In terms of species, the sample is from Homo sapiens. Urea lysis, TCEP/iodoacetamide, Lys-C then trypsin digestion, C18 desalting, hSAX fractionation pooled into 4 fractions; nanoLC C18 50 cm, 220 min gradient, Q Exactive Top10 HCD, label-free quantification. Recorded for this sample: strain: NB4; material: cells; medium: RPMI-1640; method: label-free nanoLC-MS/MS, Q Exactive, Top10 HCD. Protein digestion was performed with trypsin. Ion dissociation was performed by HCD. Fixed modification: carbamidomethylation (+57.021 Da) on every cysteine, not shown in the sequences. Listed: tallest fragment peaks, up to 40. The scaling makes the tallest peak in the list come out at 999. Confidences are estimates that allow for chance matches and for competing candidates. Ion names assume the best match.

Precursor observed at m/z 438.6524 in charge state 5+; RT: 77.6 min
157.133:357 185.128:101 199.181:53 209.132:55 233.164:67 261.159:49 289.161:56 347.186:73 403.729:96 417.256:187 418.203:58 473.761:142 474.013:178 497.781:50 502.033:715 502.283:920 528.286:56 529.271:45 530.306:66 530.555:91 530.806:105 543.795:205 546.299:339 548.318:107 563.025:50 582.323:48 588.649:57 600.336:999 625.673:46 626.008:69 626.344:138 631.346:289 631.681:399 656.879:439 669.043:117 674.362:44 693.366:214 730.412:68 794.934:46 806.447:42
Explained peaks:
| m/z | ion |
|---|---|
| 631.681 | y15(3+) isotope |
| 157.133 | a2 |
| 546.299 | y4 |
| 631.346 | y15(3+) |
| 693.366 | y5 |
| 417.256 | y3 |
| 669.043 | y16(3+) |
| 185.128 | b2 |
| 403.729 | y6(2+) |
| 347.186 | y5(2+) |
| 730.412 | precursor(3+) |
| 528.286 | y4-H2O |
| 209.132 | y3(2+) |
| 582.323 | y14(3+) |
| 529.271 | y4-NH3 |
| 806.447 | y6 |
Call: ALLFVPRRAPFDLFENRK (90%)
Modifications: none
Elemental formula: C103H161N29O24
Calculated monoisotopic mass: 2188.2269 Da
Intensity explained: 34%
Order not fixed by the main ion series: A1-L2, V5-D12, N16-K18